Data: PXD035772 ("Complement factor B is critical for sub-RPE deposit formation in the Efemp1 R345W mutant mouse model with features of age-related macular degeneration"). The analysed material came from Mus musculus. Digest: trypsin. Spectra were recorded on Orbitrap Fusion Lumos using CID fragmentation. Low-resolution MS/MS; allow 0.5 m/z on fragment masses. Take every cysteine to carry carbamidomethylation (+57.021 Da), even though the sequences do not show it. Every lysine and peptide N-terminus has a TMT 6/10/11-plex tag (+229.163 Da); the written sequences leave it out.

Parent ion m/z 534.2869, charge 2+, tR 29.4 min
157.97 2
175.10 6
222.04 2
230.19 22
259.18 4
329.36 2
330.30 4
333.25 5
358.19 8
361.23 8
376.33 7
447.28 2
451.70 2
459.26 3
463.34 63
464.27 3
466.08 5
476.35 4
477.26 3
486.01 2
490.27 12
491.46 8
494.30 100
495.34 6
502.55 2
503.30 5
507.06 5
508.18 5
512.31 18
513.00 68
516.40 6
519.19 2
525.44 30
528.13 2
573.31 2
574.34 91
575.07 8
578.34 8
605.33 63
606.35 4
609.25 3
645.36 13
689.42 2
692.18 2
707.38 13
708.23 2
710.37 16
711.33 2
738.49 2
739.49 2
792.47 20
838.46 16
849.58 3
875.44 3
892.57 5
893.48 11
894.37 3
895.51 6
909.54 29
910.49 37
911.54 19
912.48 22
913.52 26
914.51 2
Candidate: QTDAFTR, very high, 99%
Modifications: only the fixed ones
Formula: C43[13C]4H75N12[15N]O15
Theoretical neutral mass: 1066.5610 Da
Source protein: Laminin subunit gamma-2 (Lamc2, Q61092)
Location: 887-893
Taxon: Mus musculus
Order not fixed by the main ion series: none
Assigned peaks:
- y1, 175.10
- y2-NH3, 259.18
- a1, 330.30
- b1, 358.19
- b2, 459.26
- y4-H2O, 476.35
- y4, 494.30
- y4 isotope, 495.34
- precursor-H2O 2+, 525.44
- b3, 574.34
- y5, 609.25
- b4, 645.36
- y6, 710.37
- y6 isotope, 711.33
- b5, 792.47
- b6-H2O, 875.44
- b6, 893.48
- b6 isotope, 894.37